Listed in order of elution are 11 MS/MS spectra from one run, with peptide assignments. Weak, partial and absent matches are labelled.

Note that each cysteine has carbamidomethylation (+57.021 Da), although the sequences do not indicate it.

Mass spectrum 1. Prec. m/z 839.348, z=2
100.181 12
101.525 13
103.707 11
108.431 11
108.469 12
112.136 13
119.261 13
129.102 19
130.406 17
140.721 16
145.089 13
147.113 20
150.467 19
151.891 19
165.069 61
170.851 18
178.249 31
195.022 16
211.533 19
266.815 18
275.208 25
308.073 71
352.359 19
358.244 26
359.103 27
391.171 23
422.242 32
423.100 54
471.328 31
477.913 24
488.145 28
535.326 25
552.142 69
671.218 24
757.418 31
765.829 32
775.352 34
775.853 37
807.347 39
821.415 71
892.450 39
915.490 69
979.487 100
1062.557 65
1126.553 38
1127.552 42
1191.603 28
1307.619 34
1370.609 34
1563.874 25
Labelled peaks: {"129.102": "y1-H2O", "147.113": "y1", "275.208": "y2", "308.073": "b2", "358.244": "y3-CH4SO", "359.103": "b3-CH4SO", "422.242": "y3", "423.100": "b3", "471.328": "y4-CH4SO", "488.145": "b4-CH4SO", "535.326": "y4", "552.142": "b4", "757.418": "y7-CH4SO", "765.829": "y13++", "807.347": "p-CH4SO++", "821.415": "y7", "892.450": "y8", "915.490": "y9-CH4SO", "979.487": "y9", "1062.557": "y10-CH4SO", "1126.553": "y10", "1127.552": "y10 isotope", "1191.603": "y11-CH4SO", "1370.609": "y12"}
Best hit: M(ox)CDEFSAGNDLM(ox)KK
How sure: 99%
Alternative assignments: -
Formula: C67H108N18O26S3

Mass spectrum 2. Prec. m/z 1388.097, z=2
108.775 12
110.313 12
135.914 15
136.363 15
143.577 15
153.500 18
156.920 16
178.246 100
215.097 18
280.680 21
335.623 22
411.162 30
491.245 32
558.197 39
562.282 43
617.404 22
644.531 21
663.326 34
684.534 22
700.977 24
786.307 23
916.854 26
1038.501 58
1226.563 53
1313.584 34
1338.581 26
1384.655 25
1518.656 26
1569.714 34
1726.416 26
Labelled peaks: {"411.162": "b4-NH3", "491.245": "y4", "558.197": "b5-NH3", "562.282": "y5", "663.326": "y6", "786.307": "b7-NH3", "1226.563": "y11", "1313.584": "y12", "1569.714": "y15"}
Best hit: QQNGM(ox)VEQQM(ox)NAASSFSNQTASEQK
How sure: 90%
Alternative assignments: -
Formula: C109H175N35O46S2

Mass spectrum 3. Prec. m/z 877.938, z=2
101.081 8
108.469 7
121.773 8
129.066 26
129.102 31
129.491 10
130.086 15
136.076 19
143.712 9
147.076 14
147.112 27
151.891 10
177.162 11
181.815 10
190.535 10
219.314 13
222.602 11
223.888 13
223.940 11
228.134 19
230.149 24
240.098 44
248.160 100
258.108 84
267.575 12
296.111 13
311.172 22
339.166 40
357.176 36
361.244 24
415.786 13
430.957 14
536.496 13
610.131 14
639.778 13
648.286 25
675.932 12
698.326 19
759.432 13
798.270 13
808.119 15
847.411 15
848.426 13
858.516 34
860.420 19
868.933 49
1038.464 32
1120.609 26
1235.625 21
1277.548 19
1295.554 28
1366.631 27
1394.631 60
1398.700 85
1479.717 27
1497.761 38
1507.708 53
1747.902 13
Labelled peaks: {"129.102": "y1-H2O", "130.086": "y1-NH3", "136.076": "imm. Y", "147.112": "y1", "228.134": "internal QV", "230.149": "y2-H2O", "240.098": "b2-H2O", "248.160": "y2", "258.108": "b2", "339.166": "b3-H2O", "357.176": "b3", "361.244": "y3", "639.778": "b10-NH3++", "648.286": "b10++", "858.516": "y7", "868.933": "p-H2O++", "1120.609": "y9", "1235.625": "y10", "1277.548": "b10-H2O", "1295.554": "b10", "1366.631": "a11", "1394.631": "b11", "1398.700": "y11", "1479.717": "a12", "1497.761": "y12", "1507.708": "b12"}
Best hit: EQVYDFDRQNVITK
How sure: 99%
Alternative assignments: -
Formula: C77H119N21O26

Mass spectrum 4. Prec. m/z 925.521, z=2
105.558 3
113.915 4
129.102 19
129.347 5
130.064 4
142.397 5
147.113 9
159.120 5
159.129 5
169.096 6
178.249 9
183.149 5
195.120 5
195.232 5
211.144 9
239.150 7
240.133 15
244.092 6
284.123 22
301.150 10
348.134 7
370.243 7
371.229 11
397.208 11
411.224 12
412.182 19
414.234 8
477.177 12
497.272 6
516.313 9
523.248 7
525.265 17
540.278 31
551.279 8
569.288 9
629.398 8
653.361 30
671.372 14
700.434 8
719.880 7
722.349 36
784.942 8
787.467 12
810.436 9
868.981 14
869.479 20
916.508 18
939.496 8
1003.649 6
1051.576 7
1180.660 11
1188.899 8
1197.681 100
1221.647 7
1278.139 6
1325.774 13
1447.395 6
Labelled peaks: {"129.102": "y1-H2O", "147.113": "y1", "169.096": "internal PA", "183.149": "a2", "211.144": "b2", "244.092": "internal DQ", "284.123": "internal PAD", "370.243": "y3-H2O", "371.229": "y3-NH3", "397.208": "b4", "411.224": "internal PAIE", "412.182": "internal PADQ", "497.272": "a5", "516.313": "y4", "525.265": "b5", "540.278": "internal PADQK", "569.288": "internal PAIESA", "629.398": "y5", "653.361": "b6", "700.434": "y6", "784.942": "y14++", "787.467": "y7", "868.981": "y16++", "869.479": "y16++ isotope", "916.508": "y8", "1180.660": "y11-NH3", "1197.681": "y11", "1221.647": "b12", "1325.774": "y12"}
Best hit: IPADQKPAIESALQQLK
How sure: 99%
Alternative assignments: -
Formula: C82H140N22O26
Protein match: Chaperone protein DnaK (dnaK, A0A2G8I9B2)
Protein positions: 552-568
Organism: Prevotella intermedia

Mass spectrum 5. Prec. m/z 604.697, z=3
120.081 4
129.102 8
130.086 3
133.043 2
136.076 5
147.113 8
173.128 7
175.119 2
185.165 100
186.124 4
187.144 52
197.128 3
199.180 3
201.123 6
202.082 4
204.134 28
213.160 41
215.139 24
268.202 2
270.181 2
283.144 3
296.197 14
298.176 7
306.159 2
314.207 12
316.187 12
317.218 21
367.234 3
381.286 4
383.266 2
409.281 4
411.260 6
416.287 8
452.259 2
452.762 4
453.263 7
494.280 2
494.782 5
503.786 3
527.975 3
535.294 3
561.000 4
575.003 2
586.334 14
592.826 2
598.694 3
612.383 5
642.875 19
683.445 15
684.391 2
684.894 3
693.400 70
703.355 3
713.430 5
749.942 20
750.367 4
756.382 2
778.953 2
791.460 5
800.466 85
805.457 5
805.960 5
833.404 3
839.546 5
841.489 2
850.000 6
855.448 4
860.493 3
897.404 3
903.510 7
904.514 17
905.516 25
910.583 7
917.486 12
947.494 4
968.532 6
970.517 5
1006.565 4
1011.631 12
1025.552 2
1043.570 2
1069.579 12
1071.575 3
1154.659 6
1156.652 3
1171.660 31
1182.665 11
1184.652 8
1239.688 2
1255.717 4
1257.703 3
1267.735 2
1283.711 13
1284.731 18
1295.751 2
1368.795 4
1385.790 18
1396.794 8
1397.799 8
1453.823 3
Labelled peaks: {"129.102": "y1-H2O", "130.086": "y1-NH3", "133.043": "imm. C(cam)", "147.113": "y1", "173.128": "internal VT-CO", "185.165": "a2", "186.124": "y2-H2O", "187.144": "internal TI-CO", "197.128": "internal TI-H2O", "201.123": "internal VT", "204.134": "y2", "213.160": "b2", "215.139": "internal TI", "270.181": "internal GIV", "296.197": "b3-H2O", "298.176": "internal TIT-H2O", "314.207": "b3", "316.187": "internal TIT", "317.218": "y3", "367.234": "internal PGIV", "383.266": "internal GIVI", "409.281": "b4-H2O", "416.287": "y4", "586.334": "y11++", "598.694": "p-H2O+++", "642.875": "y12++", "683.445": "y7", "684.391": "y13-H2O++", "684.894": "y13-H2O++ isotope", "693.400": "y13++", "749.942": "y14++", "791.460": "y15-H2O++", "800.466": "y15++", "839.546": "y8", "841.489": "y16-NH3++", "850.000": "y16++", "910.583": "y9", "1011.631": "y10", "1171.660": "y11", "1255.717": "a12", "1283.711": "b12", "1368.795": "a13", "1385.790": "y13", "1396.794": "b13", "1397.799": "b13 isotope"}
Best hit: LVTITICTARPGIVIGK
How sure: 99%
Alternative assignments: -
Formula: C81H146N22O22S

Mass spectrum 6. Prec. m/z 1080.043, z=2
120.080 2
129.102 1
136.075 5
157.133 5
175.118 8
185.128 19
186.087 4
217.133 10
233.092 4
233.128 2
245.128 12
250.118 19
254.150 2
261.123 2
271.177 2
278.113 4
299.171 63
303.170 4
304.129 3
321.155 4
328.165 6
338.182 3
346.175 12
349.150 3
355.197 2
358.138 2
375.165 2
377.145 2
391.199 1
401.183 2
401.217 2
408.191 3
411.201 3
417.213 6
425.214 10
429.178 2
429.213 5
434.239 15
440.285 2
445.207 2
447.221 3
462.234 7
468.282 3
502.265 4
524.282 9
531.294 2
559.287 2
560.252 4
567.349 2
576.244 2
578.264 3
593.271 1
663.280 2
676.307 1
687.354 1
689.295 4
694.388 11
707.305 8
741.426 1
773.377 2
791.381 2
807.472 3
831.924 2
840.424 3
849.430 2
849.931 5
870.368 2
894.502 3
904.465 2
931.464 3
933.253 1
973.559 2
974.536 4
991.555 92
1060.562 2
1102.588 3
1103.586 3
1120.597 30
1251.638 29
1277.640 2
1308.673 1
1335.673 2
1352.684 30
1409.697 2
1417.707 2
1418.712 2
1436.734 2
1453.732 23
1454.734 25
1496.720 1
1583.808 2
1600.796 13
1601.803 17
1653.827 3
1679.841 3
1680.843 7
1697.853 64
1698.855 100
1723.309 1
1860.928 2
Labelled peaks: {"120.080": "imm. F", "136.075": "imm. Y", "157.133": "a2", "175.118": "y1", "185.128": "b2", "186.087": "internal AN", "217.133": "internal PF-CO", "233.128": "internal YP-CO", "245.128": "internal PF", "250.118": "internal NY-CO", "261.123": "internal YP", "271.177": "a3", "278.113": "internal NY", "299.171": "b3", "321.155": "y2-NH3", "328.165": "internal PFT-H2O", "338.182": "y2", "346.175": "internal PFT", "349.150": "internal ANY", "355.197": "internal PSLG", "375.165": "internal NYP", "408.191": "y3-NH3", "425.214": "y3", "434.239": "a4", "445.207": "b4-NH3", "447.221": "internal PFTT", "462.234": "b4", "468.282": "internal PSLGI", "524.282": "y4", "531.294": "a5", "559.287": "b5", "567.349": "internal PSLGIV", "578.264": "internal PFTTM", "694.388": "y6", "707.305": "internal PFTTME", "807.472": "y7", "840.424": "y15-H2O++", "849.430": "y15++", "894.502": "y8", "974.536": "y9-NH3", "991.555": "y9", "1102.588": "y10-H2O", "1103.586": "y10-H2O isotope", "1120.597": "y10", "1251.638": "y11", "1352.684": "y12", "1453.732": "y13", "1454.734": "y13 isotope", "1600.796": "y14", "1601.803": "y14 isotope", "1679.841": "y15-H2O", "1697.853": "y15", "1698.855": "y15 isotope", "1860.928": "y16"}
Best hit: IANYPFTTMEPSLGIVSYR
How sure: 99%
Alternative assignments: -
Formula: C99H151N23O29S

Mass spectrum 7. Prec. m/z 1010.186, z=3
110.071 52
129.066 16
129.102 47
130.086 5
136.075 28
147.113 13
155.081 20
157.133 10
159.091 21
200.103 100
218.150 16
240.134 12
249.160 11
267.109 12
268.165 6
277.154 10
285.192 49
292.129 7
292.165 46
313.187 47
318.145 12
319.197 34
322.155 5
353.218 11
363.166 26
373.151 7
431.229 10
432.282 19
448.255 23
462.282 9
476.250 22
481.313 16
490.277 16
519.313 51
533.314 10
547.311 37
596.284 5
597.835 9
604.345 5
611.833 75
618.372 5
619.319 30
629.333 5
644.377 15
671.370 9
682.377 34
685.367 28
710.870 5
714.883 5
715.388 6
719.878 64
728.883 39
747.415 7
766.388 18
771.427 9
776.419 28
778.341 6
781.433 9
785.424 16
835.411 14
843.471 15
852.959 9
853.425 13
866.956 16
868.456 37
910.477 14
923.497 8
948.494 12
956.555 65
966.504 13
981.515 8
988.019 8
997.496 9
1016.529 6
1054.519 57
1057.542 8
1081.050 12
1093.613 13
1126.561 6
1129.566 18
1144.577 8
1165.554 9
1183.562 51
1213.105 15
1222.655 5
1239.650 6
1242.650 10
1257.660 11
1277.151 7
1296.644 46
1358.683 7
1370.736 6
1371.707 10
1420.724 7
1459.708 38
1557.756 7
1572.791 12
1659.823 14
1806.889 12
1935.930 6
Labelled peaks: {"110.071": "imm. H", "129.066": "b2", "129.102": "y1-H2O", "130.086": "y1-NH3", "136.075": "imm. Y", "147.113": "y1", "159.091": "imm. W", "200.103": "b3", "218.150": "y2", "240.134": "internal PAA", "249.160": "internal IY-CO", "267.109": "internal HE", "277.154": "internal IY", "285.192": "a4", "292.165": "internal YK", "313.187": "b4", "319.197": "y3", "353.218": "internal PAAL", "373.151": "internal GEW", "432.282": "y4", "448.255": "a5", "476.250": "b5", "490.277": "internal PAALH", "519.313": "y5", "547.311": "b11++", "604.345": "b6", "611.833": "b12++", "619.319": "internal PAALHE", "682.377": "y6", "685.367": "b13++", "719.878": "b14-H2O++", "728.883": "b14++", "776.419": "b15-H2O++", "785.424": "b15++", "843.471": "b9", "866.956": "b16++", "868.456": "y7", "923.497": "b17++", "956.555": "b10", "988.019": "b18++", "997.496": "y8", "1016.529": "b19++", "1054.519": "y9", "1081.050": "b20++", "1093.613": "b11", "1165.554": "y10-H2O", "1183.562": "y10", "1213.105": "y21++", "1222.655": "b12", "1277.151": "y22++", "1296.644": "y11", "1358.683": "y23++", "1459.708": "y12", "1572.791": "y13", "1659.823": "y14", "1806.889": "y15", "1935.930": "y16"}
Best hit: GAAIYKPAALHEFSLYLEGEWYSLTAK
How sure: 99%
Alternative assignments: -
Formula: C144H210N32O40

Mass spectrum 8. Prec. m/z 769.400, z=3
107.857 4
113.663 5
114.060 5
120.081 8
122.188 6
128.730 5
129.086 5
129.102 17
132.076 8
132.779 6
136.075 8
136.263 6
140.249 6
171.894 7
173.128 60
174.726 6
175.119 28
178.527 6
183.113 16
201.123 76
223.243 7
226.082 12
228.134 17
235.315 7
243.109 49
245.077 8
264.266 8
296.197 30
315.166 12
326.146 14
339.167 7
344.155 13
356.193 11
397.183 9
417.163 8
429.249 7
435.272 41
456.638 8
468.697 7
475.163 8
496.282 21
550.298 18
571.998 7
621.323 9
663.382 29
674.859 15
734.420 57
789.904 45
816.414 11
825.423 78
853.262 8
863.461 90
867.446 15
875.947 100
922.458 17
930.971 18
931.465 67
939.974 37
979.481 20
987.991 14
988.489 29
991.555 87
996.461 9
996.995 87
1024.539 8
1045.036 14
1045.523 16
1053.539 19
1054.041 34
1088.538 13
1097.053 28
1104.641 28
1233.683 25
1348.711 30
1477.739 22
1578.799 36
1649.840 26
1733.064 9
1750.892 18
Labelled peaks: {"120.081": "imm. F", "173.128": "a2", "175.119": "y1", "183.113": "b2-H2O", "201.123": "b2", "228.134": "internal IN", "243.109": "internal NQ", "245.077": "internal ED", "296.197": "b3-H2O", "315.166": "internal SIN", "326.146": "internal NQT-H2O", "344.155": "internal NQT", "356.193": "internal INQ", "417.163": "internal ATED", "435.272": "y3", "496.282": "y8++", "550.298": "y4", "663.382": "y5", "674.859": "y11++", "734.420": "y6", "789.904": "y13++", "816.414": "y14-H2O++", "825.423": "y14++", "863.461": "y7", "875.947": "y15++", "930.971": "y16-H2O++", "931.465": "y16-NH3++", "939.974": "y16++", "987.991": "y17-H2O++", "988.489": "y17-NH3++", "991.555": "y8", "996.995": "y17++", "1053.539": "y18++", "1054.041": "y18++ isotope", "1088.538": "y19-NH3++", "1097.053": "y19++", "1104.641": "y9", "1233.683": "y10", "1348.711": "y11", "1578.799": "y13", "1649.840": "y14", "1750.892": "y15"}
Best hit: ISINQTATEDEIKEALDFLR
How sure: 99%
Alternative assignments: -
Formula: C100H164N26O36
Protein match: 3-dehydroquinate synthase (aroB, A0A2D3NDH9)
Protein positions: 327-346
Organism: Prevotella intermedia

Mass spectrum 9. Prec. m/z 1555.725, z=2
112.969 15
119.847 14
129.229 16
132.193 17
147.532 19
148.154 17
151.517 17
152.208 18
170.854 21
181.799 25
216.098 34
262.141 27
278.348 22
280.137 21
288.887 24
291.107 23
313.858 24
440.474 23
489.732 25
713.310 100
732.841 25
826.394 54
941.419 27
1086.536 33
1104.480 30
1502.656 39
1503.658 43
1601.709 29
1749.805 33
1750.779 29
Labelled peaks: {"216.098": "b2", "262.141": "y2", "713.310": "y6", "826.394": "y7", "941.419": "b10-NH3", "1086.536": "y9", "1104.480": "b11-NH3", "1502.656": "y13", "1503.658": "y13 isotope", "1601.709": "y14"}
Best hit: NTGIAMANGQYLQFVDADDFLISSNYDK
How sure: 90%
Alternative assignments: -
Formula: C137H204N34O47S

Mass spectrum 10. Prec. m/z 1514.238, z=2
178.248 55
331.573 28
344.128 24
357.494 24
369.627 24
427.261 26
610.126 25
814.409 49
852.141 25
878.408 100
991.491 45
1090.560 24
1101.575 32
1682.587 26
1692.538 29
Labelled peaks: {"814.409": "y7-CH4SO", "878.408": "y7", "991.491": "y8", "1090.560": "y9"}
Best hit: DLETQSEITANLMSQLYVLPNFEM(ox)PK
How sure: 60%
Alternative assignments: something else (prob. 40%)

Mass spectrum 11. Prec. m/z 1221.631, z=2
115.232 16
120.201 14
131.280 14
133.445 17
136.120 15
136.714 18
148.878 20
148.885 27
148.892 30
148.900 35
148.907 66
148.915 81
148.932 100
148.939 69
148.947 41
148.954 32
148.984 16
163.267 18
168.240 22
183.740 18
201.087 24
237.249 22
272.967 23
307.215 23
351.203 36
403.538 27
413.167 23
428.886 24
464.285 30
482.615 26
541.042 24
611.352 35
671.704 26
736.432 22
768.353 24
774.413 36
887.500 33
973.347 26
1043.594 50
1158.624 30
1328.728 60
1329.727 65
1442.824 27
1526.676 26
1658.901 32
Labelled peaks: {"351.203": "y3", "413.167": "b4-H2O", "464.285": "y4", "611.352": "y5", "768.353": "b7-H2O", "774.413": "y6", "887.500": "y7", "1043.594": "y9", "1158.624": "y10", "1328.728": "y12", "1329.727": "y12 isotope"}
Best hit: ETAEQNINTIGLDGVLYFLGFK
How sure: 90%
Alternative assignments: -
Formula: C112H172N26O35

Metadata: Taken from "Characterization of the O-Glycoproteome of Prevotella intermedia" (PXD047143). The specimen is from Prevotella intermedia ATCC 25611 = DSM 20706. Conditions of this sample: strain: ATCC 25611. Enzyme: trypsin. Tandem mass spectra were obtained on Orbitrap Fusion Lumos.